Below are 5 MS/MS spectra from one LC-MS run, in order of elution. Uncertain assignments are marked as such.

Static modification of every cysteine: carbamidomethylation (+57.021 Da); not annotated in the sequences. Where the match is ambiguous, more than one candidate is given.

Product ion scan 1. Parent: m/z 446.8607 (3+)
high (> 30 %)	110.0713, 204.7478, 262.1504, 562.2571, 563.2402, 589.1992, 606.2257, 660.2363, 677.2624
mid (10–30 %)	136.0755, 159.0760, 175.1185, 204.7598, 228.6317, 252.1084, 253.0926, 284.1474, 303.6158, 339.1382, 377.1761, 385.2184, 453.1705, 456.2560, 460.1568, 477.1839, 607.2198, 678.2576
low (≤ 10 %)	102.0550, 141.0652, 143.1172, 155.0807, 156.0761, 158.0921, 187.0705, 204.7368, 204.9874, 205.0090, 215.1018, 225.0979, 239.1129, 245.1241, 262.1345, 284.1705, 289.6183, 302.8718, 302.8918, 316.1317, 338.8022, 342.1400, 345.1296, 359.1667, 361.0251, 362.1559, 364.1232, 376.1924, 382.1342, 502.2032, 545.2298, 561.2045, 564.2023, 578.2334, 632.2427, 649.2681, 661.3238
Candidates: unassigned
Measured neutral mass: 1337.560 Da

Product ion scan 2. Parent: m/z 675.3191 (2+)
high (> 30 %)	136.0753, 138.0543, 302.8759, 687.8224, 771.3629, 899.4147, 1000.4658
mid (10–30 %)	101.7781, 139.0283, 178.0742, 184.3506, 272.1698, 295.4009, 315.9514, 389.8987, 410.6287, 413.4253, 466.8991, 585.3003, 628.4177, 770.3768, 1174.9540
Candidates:
- VSYTQGQ[+0.9840]SPEPR 70%
- VSYTQ[+0.9840]GQSPEPR 15%
Too few site-determining ions to place the modification firmly.
Measured neutral mass: 1348.624 Da
Matched peaks for the first candidate:
mz,ion
136.08,immonium Y
771.36,y7
1000.47,y9
899.41,y8
272.17,y2
585.30,y5

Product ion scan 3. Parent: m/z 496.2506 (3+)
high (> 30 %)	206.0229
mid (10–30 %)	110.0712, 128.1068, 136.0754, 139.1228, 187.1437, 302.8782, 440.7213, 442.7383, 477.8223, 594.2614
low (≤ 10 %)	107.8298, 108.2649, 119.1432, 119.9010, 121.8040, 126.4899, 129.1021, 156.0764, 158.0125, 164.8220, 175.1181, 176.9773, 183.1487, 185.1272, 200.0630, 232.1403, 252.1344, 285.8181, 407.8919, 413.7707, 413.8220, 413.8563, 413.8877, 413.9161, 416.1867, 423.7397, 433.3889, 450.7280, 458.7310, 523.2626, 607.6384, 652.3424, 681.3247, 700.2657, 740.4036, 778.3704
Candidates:
- VNGAHVEPASGFSGR isolated at M+2 60%
- another sequence or form 40%
Measured neutral mass: 1485.730 Da (M+2 peak)
Matched peaks:
mz,ion
110.07,immonium H
778.37,y8
523.26,y5
232.14,y2
681.32,y7
175.12,y1

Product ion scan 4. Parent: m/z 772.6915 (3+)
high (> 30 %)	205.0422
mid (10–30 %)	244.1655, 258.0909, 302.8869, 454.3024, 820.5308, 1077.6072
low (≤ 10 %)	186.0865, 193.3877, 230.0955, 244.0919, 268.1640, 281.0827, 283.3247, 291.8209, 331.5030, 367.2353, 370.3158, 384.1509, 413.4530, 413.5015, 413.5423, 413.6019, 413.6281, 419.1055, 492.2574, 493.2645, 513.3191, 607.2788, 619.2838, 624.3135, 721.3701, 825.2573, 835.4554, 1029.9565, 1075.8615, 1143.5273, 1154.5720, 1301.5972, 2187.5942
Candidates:
- ECM[+15.9949]CEVEGQVPCPGLVPLPK isolated at M+1 90%
Cleavages seen: 5 of 19 | Measured neutral mass: 2315.053 Da (M+1 peak) | Residues whose order the peaks leave open: E1-V6, E7-V10, P11-C12, P13-V16, P17-L18, P19-K20
Matched peaks:
mz,ion
820.53,y8
1077.61,y10
244.17,y2
454.30,y4
367.24,internal-PGLV
419.11,b3-H2O
268.16,internal-PGL
825.26,b6
624.31,internal-PCPGLV

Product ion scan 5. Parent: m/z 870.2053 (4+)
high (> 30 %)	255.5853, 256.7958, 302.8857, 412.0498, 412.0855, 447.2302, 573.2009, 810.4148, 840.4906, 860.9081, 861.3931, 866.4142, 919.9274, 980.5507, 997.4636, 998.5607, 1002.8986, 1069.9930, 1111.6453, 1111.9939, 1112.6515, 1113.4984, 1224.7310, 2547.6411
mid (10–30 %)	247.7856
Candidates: none found
Measured neutral mass: 3476.792 Da

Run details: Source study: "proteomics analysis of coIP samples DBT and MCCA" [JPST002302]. Sample from Mus musculus. The sample: genotype: wild type; treatment: IgG control pull-down. The protein sample was treated with trypsin for digestion. Precursors were fragmented using HCD; instrument: Q Exactive.